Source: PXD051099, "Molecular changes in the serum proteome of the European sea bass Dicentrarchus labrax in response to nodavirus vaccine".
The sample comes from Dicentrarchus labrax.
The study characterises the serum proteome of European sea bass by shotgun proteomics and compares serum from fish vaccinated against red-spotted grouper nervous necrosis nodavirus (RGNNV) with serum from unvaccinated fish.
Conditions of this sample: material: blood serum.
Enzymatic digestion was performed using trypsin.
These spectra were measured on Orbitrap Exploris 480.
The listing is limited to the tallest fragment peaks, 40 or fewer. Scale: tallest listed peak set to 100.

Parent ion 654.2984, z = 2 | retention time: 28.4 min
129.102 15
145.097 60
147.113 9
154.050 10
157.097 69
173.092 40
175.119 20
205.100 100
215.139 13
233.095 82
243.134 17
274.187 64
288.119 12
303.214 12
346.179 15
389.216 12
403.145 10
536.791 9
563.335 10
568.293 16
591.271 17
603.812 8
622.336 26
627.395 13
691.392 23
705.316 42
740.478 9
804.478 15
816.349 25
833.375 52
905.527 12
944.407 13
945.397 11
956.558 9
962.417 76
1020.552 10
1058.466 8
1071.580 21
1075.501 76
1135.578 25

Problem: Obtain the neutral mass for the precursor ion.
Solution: 1306.582 Da, calculated as (m/z − 1.00728) × 2.

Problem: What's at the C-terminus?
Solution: Arginine, i.e. R.

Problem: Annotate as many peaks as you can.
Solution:
- 175.119: y1
- 274.187: y2
- 389.216: y3
- 591.271: y5
- 705.316: y6
- 833.375: y7
- 962.417: y8
- 1075.501: y9
- 233.095: b2
- 346.179: b3
- 816.349: y7-17
- 944.407: y8-18
- 945.397: y8-17
- 1058.466: y9-17
- 205.100: a2
- 215.139: LE-28 internal
- 243.134: LE internal

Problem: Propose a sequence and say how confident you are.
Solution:
1. TMLEQNSDDVR, probability 99%

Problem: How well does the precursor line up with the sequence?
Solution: The calculated m/z is 654.2984, so the error is -0.1 ppm.

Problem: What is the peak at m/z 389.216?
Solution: Identity of m/z 389.216: y3 - the last 3 residues (DVR), charge 1+.

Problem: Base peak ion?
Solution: m/z 205.100 represents a2, namely the first 2 residues (TM), charge 1+, minus CO.